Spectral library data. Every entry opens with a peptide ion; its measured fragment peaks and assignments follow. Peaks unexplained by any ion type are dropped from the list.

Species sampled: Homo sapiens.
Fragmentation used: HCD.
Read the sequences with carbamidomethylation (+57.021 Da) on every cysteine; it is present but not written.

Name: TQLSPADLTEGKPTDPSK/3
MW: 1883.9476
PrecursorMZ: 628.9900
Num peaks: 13
129.102 13 y1-H2O
147.112 9 y1
186.123 10 GK internal
230.113 100 b2
284.123 50 PAD internal
331.197 83 y3
343.196 10 b3
644.326 45 y6
728.368 95 y14++
771.887 58 y15++
828.424 44 y16++
958.480 13 y9
1059.522 14 y10
Conf.: 99%

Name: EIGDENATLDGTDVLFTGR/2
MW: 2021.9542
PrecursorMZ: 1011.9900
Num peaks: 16
158.093 10 y1-NH3
175.119 8 y1
213.160 10 VL internal
215.139 38 a2
225.123 14 b2-H2O
333.189 40 y3
397.172 20 b4-H2O
480.258 51 y4
593.342 50 y5
692.411 52 y6
711.301 20 b7-H2O
965.513 100 y9
1080.538 67 y10
1193.622 25 y11
1294.673 53 y12
1365.713 14 y13
Conf.: 99%